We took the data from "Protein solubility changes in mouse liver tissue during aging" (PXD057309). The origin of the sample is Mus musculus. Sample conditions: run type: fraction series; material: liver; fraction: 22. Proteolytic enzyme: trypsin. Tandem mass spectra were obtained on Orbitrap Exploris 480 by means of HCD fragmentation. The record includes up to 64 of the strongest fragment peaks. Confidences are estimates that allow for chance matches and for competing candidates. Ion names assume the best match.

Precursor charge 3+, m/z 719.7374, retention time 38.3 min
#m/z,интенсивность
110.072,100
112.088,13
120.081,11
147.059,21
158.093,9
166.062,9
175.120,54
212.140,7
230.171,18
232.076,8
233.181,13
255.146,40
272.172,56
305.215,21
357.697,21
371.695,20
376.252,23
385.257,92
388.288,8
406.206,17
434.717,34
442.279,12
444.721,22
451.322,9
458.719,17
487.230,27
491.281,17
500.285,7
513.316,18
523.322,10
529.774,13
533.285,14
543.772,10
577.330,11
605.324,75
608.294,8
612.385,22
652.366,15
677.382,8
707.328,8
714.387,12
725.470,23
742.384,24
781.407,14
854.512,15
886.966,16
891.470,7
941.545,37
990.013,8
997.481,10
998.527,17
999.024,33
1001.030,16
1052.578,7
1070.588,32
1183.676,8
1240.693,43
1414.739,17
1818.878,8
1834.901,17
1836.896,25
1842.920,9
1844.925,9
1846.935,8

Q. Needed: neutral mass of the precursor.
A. Applying (m/z − 1.00728) × 3 yields 2156.190 Da.

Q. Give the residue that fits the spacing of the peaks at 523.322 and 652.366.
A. The gap is 129.044, which matches glutamate (E), residue mass 129.043.

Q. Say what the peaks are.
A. [(112.09, "imm. R-NH3"), (120.08, "imm. F"), (158.09, "y1-NH3"), (175.12, "y1"), (255.15, "y2-NH3"), (272.17, "y2"), (305.22, "tag ion"), (376.25, "b1"), (385.26, "y3"), (500.29, "y4"), (523.32, "b2"), (652.37, "b3"), (677.38, "int. EK[TMTpro]D"), (781.41, "b4"), (886.97, "b10^2"), (891.47, "y12^2"), (997.48, "b6")]

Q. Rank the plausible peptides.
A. [TMTpro]-AFEEESVEK[TMTpro]DIPR
Confidence in the match: highly likely, 90%

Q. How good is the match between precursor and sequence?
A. Error +13.6 ppm vs. calculated m/z 719.7276.

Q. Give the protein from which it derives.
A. Chitinase-like protein 3 (Chil3, O35744), residues 165 to 177.